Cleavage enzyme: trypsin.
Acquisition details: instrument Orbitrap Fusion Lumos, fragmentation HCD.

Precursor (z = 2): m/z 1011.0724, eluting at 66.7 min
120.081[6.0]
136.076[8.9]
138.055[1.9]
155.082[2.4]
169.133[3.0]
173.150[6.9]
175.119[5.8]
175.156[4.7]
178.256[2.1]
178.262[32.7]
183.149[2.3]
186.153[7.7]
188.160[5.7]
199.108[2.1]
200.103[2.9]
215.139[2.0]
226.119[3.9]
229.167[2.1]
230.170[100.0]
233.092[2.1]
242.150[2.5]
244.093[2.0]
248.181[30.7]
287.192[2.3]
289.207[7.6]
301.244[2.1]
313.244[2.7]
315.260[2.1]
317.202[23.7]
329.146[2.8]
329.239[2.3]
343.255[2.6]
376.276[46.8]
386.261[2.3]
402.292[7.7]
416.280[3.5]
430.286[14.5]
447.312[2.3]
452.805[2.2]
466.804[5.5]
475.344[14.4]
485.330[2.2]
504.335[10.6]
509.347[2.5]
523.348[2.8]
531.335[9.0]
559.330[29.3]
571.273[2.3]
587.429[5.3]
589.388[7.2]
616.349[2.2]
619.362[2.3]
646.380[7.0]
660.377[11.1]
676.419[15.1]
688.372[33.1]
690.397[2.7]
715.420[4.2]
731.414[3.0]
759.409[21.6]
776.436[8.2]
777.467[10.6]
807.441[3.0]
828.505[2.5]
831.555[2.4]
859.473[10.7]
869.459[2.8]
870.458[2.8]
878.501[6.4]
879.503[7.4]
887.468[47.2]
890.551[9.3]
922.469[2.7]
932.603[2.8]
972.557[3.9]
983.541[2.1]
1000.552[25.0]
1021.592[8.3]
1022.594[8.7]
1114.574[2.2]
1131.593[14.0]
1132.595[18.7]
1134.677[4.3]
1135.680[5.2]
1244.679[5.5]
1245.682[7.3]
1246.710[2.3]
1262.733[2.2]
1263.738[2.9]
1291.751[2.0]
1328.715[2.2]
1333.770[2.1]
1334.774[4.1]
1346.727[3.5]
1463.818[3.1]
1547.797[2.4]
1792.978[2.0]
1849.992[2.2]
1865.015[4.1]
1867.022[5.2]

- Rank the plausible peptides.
  [+229.1629]-SLEEAQLMLTSNVK[+229.1629]
Assignment confidence: 0.99

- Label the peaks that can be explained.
  200.103 [int. AQ], 215.139 [int. LT], 230.170 [intact tag], 242.150 [int. QL], 289.207 [a1+], 317.202 [b1+], 329.146 [int. EAQ], 376.276 [y1+], 402.292 [a2+], 430.286 [b2+], 475.344 [y2+], 531.335 [a3+], 559.330 [b3+], 589.388 [y3+], 660.377 [a4+], 676.419 [y4+], 688.372 [b4+], 731.414 [a5+], 759.409 [b5+], 777.467 [y5+], 859.473 [a6+], 869.459 [b6-H2O+], 870.458 [b6-H2O+ 13C], 887.468 [b6+], 890.551 [y6+], 972.557 [a7+], 1000.552 [b7+], 1021.592 [y7+], 1022.594 [y7+ 13C], 1114.574 [b8-NH3+], 1131.593 [b8+], 1132.595 [b8+ 13C], 1134.677 [y8+], 1135.680 [y8+ 13C], 1244.679 [b9+], 1245.682 [b9+ 13C], 1262.733 [y9+], 1263.738 [y9+ 13C], 1333.770 [y10+]

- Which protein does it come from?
  Cytoskeleton-associated protein 4 isoform X2 (Ckap4, A0A9J7F639), residues 450 to 463; number of other genes with the same peptide: 1.

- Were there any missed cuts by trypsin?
  No missed sites.

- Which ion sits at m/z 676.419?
  The peak at m/z 676.419 comes from y4+, that is, the last 4 residues (SNVK), charge 1+.